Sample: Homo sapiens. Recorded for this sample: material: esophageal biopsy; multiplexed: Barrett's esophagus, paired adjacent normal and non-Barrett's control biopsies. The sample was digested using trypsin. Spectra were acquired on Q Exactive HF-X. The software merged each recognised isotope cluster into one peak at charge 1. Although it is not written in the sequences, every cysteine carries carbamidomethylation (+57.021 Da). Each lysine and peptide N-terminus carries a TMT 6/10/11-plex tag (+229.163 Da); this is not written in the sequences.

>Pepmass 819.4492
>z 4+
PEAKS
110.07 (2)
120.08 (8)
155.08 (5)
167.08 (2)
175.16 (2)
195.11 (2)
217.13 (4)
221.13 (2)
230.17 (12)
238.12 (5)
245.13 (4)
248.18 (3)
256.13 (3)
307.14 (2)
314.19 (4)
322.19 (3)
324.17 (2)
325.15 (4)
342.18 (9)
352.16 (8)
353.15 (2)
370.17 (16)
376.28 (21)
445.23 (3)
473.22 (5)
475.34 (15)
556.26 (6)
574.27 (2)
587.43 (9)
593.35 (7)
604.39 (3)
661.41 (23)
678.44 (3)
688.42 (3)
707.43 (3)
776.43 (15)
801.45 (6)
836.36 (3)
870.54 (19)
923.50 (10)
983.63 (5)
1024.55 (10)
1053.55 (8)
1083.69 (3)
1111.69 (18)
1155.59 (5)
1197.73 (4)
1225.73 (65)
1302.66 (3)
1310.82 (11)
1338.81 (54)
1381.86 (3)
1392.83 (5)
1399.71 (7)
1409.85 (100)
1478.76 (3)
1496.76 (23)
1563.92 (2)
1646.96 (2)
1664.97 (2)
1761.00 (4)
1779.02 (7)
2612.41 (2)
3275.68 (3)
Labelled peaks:
1409.85,b9
1225.73,b7
1338.81,b8
1496.76,y11
661.41,y4
376.28,y1
870.54,b4
1111.69,b6
370.17,internal-PGTN
475.34,y2
776.43,y5
230.17,cleaved tag
1310.82,a8
923.50,y6
1024.55,y7
342.18,internal-PPF
587.43,b1
120.08,imm F
1779.02,b13
1399.71,y10
1392.83,b9-NH3
155.08,internal-PG
1155.59,y8
473.22,internal-PPFM
238.12,internal-PGT-H2O
983.63,b5
1197.73,a7
245.13,internal-PF
1761.00,b13-H2O
217.13,internal-PF-CO
256.13,internal-PGT
604.39,y3
1381.86,a9
1083.69,a6
1302.66,y9
1478.76,y11-H2O
574.27,internal-PPFMT
1563.92,b11
1664.97,b12
1646.96,b12-H2O
195.11,internal-PP
Sequences that fit:
1. KPADLQNLAPGTNPPFMTFDGEVK - 0.99
PTMs: only the fixed ones
Elemental formula: C140[13C]12H239N32[15N]3O42S
Mass error: +0.0 ppm
Matched intensity: 86%
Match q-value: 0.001
Organism: Homo sapiens